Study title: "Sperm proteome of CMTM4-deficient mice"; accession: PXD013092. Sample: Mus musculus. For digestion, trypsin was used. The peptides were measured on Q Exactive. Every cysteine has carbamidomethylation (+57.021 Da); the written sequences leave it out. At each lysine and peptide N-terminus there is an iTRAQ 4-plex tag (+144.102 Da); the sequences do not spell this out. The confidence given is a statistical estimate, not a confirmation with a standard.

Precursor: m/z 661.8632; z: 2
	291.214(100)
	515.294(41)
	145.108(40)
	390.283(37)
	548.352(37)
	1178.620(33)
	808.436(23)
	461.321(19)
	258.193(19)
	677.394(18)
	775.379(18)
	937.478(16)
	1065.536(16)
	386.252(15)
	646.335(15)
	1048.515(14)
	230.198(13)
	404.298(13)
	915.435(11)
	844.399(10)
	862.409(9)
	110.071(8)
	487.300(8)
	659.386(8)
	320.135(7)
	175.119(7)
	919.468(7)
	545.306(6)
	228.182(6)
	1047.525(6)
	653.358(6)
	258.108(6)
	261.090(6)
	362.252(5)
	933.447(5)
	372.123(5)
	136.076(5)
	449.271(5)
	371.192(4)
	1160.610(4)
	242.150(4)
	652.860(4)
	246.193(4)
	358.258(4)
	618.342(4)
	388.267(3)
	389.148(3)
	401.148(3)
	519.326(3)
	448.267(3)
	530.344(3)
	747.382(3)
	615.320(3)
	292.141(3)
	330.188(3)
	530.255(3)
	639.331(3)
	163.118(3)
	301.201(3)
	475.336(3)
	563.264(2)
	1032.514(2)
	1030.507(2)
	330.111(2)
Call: LQEMESAVK (99%)
Calculated monoisotopic mass: 1321.7155 Da
Error: -2.8 ppm
Cleavages seen: 8 of 8
Observed mass: 1321.712 Da
Annotated peaks: 291.214 = y1, 390.283 = y2, 461.321 = y3, 548.352 = y4, 677.394 = y5, 808.436 = y6, 937.478 = y7, 1065.536 = y8, 258.193 = b1, 386.252 = b2, 515.294 = b3, 646.335 = b4, 775.379 = b5, 862.409 = b6, 933.447 = b7, 1032.514 = b8, 530.344 = y4-H2O, 659.386 = y5-H2O, 919.468 = y7-H2O, 1047.525 = y8-H2O, 1048.515 = y8-NH3, 844.399 = b6-H2O, 915.435 = b7-H2O, 230.198 = a1, 358.258 = a2, 487.300 = a3, 618.342 = a4, 747.382 = a5, 652.860 = p-H2O²⁺, 653.358 = p-NH3²⁺, 258.108 = QE internal, 261.090 = EM internal, 389.148 = QEM internal, 145.108 = whole tag